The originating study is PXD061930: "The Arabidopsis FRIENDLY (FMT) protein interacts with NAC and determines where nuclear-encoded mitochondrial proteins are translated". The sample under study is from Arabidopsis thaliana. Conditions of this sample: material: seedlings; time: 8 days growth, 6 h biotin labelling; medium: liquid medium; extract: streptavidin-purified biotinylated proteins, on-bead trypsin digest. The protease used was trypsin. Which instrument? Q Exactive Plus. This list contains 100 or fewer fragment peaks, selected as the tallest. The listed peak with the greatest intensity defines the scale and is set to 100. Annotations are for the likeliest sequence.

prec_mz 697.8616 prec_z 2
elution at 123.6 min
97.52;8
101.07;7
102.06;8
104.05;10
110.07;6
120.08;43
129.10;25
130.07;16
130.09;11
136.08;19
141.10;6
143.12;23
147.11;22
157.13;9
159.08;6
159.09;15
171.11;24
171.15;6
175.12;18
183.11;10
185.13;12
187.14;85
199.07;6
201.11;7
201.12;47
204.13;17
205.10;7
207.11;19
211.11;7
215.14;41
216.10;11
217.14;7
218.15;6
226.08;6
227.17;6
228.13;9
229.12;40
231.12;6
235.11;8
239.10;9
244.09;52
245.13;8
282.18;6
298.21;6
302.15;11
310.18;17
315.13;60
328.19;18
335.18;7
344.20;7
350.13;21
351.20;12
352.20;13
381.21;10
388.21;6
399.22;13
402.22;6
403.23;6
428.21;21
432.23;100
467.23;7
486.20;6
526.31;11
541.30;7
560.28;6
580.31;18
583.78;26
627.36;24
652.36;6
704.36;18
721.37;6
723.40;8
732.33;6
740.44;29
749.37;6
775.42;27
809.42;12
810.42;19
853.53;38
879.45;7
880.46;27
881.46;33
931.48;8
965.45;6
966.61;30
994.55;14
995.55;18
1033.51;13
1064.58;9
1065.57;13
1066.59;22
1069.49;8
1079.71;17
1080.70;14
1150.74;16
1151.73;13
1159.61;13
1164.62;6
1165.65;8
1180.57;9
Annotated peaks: y1 +K = 147.11; y2 +G = 204.13; y3 +M = 335.18; y4 +P = 432.23; y7 +PFV = 775.42; y7++ = 388.21; y10 +GSN = 1033.51; y11 +F = 1180.57; b2 +TL = 215.14; y1-H2O = 129.10; y1-NH3 = 130.09; b3-H2O = 344.20; a2 = 187.14; imm. M = 104.05; imm. F = 120.08
Sequence: TLFGSNPFVPMGK (confident)
Mods: none
Monoisotopic mass: 1393.7064 Da
Mass error: +1.6 ppm
Explained intensity: 26%
Cleavages seen: 7 of 12
Order not shown by the fragments: T1-L2, G4-N6, P7-V9